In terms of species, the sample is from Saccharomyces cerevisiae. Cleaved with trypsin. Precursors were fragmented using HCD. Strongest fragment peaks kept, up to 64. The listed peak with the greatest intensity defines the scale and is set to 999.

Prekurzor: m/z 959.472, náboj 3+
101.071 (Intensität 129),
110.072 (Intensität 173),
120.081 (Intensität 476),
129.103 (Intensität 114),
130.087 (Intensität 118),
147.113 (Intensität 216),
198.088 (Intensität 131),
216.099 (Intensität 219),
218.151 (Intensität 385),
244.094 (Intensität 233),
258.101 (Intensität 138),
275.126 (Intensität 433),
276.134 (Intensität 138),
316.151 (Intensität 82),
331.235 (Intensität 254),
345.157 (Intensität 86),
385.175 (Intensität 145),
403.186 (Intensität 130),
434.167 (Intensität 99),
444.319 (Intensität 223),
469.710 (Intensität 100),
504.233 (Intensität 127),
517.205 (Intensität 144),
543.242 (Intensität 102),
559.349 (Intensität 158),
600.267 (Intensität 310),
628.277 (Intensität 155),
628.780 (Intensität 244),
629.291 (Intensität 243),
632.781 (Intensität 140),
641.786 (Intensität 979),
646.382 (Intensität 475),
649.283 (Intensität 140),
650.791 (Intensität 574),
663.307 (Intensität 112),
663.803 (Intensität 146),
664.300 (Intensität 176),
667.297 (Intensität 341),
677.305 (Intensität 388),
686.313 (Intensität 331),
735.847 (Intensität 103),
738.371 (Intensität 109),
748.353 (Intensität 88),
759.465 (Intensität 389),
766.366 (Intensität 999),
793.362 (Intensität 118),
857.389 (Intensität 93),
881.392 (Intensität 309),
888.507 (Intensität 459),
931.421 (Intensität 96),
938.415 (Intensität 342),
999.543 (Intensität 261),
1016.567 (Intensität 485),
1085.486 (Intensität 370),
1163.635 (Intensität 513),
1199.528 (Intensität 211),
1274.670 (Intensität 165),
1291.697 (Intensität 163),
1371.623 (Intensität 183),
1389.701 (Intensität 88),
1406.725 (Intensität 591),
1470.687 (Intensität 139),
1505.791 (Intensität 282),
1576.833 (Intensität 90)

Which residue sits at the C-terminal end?
Lysine, i.e. K.

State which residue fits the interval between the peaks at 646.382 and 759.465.
The separation is 113.083, consistent with leucine or isoleucine (L/I) at residue mass 113.084.

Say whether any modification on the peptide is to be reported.
Yes, this peptide carries deamidation on N7.

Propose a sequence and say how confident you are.
HHQTYVN(deam)GFNTAVDQFQELSDLLAK (99%)

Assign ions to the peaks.
101.071: immonium Q; 110.072: immonium H; 120.081: immonium F; 129.103: y1-H2O; 130.087: y1-NH3; 147.113: y1; 198.088: int(NT-H2O); 216.099: int(NT); 218.151: y2; 244.094: int(DQ); 275.126: b2; 276.134: int(QF); 316.151: int(LSD); 331.235: y3; 385.175: b3-H2O; 403.186: b3; 434.167: int(N(deam)GFN); 444.319: y4; 469.710: b8^2+; 504.233: b4; 543.242: b9^2+; 559.349: y5; 600.267: b10^2+; 641.786: b11-H2O^2+; 646.382: y6; 649.283: b5-H2O; 650.791: b11^2+; 667.297: b5; 677.305: b12-H2O^2+; 686.313: b12^2+; 735.847: b13^2+; 738.371: a6; 748.353: b6-H2O; 759.465: y7; 766.366: b6; 793.362: b14^2+; 857.389: b15^2+; 881.392: b7; 888.507: y8; 938.415: b8; 999.543: y9-NH3; 1016.567: y9; 1085.486: b9; 1163.635: y10; 1199.528: b10; 1274.670: y11-NH3; 1291.697: y11; 1371.623: b12; 1389.701: y12-NH3; 1406.725: y12; 1470.687: b13; 1505.791: y13; 1576.833: y14

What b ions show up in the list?
b2, b3, b4, b5, b6, b7, b8, b9, b10, b11, b12, b13, b14 and b15.